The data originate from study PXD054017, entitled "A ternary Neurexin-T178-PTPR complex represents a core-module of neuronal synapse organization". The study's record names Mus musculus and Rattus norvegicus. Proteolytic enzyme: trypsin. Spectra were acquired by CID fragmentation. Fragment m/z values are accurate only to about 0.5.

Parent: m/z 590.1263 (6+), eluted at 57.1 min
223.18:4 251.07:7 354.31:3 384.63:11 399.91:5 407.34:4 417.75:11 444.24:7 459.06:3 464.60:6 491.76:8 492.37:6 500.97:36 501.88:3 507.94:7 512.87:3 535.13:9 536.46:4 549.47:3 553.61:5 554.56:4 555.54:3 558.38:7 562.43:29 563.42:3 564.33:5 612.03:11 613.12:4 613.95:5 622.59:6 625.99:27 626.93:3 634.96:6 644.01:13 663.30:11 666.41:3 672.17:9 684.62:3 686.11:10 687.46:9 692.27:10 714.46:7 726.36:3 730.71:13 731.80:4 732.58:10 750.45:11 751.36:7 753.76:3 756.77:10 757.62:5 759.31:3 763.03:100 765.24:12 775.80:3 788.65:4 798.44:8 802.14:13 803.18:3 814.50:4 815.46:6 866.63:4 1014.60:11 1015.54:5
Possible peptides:
1. LRHEFDSEHVPDLTKEPYVQDIHSVGSLC[Carbamidomethyl]K (secure, 99%)
Formula: C155H239N43O50S
Mass error: -1.7 ppm
Matched intensity: 47%
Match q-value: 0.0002
Neutral mass: 3534.714 Da
Assigned peaks: 763.03 = y20³⁺, 500.97 = y9²⁺, 625.99 = b10²⁺, 730.71 = y19³⁺, 765.24 = b19³⁺, 1014.60 = b8, 663.30 = y6, 750.45 = y7, 692.27 = y18³⁺, 798.44 = b6, 751.36 = y7 M+1, 564.33 = y5, 1015.54 = b8 M+1, 536.46 = b4, 866.63 = y15²⁺, 407.34 = b3, 666.41 = b5-NH3